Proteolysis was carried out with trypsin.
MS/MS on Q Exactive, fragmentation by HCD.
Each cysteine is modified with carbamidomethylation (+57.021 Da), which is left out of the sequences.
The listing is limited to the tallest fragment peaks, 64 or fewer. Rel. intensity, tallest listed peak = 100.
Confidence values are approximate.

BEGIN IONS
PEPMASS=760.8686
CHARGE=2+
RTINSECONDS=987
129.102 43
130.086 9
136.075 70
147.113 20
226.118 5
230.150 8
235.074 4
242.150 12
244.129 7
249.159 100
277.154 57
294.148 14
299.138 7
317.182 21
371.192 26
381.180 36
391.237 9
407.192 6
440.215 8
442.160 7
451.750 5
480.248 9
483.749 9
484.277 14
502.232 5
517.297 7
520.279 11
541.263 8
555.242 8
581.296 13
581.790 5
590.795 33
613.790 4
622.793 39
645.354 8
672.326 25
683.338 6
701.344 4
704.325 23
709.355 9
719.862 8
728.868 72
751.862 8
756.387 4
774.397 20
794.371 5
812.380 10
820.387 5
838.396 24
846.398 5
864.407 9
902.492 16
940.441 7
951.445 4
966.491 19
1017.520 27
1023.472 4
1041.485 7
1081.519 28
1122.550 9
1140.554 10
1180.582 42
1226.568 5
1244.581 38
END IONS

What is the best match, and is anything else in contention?
LYYDKEQTVSM[Oxidation]K (near certain)

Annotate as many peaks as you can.
- 249.16: a2
- 728.87: prec-CH4SO++
- 136.08: immonium Y
- 277.15: b2
- 129.10: y1-H2O
- 1180.58: y10-CH4SO
- 622.79: y10++
- 1244.58: y10
- 381.18: y3
- 590.80: y10-CH4SO++
- 1081.52: y9
- 1017.52: y9-CH4SO
- 672.33: y11-CH4SO++
- 838.40: y7
- 704.33: y11++
- 317.18: y3-CH4SO
- 774.40: y7-CH4SO
- 147.11: y1
- 966.49: y8
- 902.49: y8-CH4SO
- 294.15: y2
- 581.30: y5
- 812.38: b6
- 1140.55: b9
- 709.36: y6
- 1122.55: b9-H2O
- 130.09: y1-NH3
- 483.75: y8++
- 480.25: y4
- 230.15: y2-CH4SO
- 751.86: prec-H2O++
- 555.24: b4
- 541.26: y9++
- 440.22: b3
- 645.35: y6-CH4SO
- 517.30: y5-CH4SO
- 442.16: int. YYD
- 940.44: b7
- 1041.49: b8
- 244.13: int. DK
- 407.19: int. YDK
- 683.34: b5
- 794.37: b6-H2O
- 1226.57: y10-H2O
- 451.75: y8-CH4SO++
- 820.39: y7-H2O
- 235.07: int. SM[Oxidation]
- 1023.47: b8-H2O
- 613.79: y10-H2O++

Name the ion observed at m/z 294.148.
What appears at m/z 294.148 is y2, namely the last 2 residues (MK), charge 1+.

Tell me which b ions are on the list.
b2, b3, b4, b5, b6, b7, b8 and b9.